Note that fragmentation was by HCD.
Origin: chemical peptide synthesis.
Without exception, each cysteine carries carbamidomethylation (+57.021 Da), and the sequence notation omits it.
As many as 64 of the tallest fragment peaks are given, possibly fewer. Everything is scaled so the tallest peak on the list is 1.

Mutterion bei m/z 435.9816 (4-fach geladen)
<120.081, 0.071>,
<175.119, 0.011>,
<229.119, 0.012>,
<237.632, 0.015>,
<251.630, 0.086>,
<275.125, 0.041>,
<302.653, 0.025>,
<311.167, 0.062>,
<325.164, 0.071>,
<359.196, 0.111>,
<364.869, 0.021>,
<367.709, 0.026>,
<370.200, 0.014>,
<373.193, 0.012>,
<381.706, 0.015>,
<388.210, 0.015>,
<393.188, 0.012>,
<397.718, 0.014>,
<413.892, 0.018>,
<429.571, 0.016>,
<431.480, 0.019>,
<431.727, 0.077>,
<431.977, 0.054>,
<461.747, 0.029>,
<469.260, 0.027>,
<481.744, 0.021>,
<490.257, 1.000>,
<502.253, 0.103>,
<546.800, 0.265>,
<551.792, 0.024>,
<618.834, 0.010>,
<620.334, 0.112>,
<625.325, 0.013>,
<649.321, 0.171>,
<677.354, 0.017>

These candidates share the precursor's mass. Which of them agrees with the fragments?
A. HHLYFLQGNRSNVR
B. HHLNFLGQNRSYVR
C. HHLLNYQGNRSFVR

Option B: HHLNFLGQNRSYVR. Number of matched b and y ions: 4 for A, 16 for B and 4 for C.

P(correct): 99%
Assigned peaks: 120.08 is F immonium | 175.12 is y1 | 251.63 is b4++ | 275.13 is b2 | 325.16 is b5++ | 364.87 is y9+++ | 370.20 is b3-H2O | 373.19 is b6-NH3++ | 381.71 is b6++ | 388.21 is b3 | 397.72 is y6++ | 413.89 is y10+++ | 431.48 is precursor-H2O++++ | 431.73 is precursor-NH3++++ | 431.98 is precursor-NH3++++ isotope | 461.75 is y7++ | 481.74 is y8-NH3++ | 490.26 is y8++ | 502.25 is b4 | 546.80 is y9++ | 620.33 is y10++ | 649.32 is b5 | 677.35 is y11++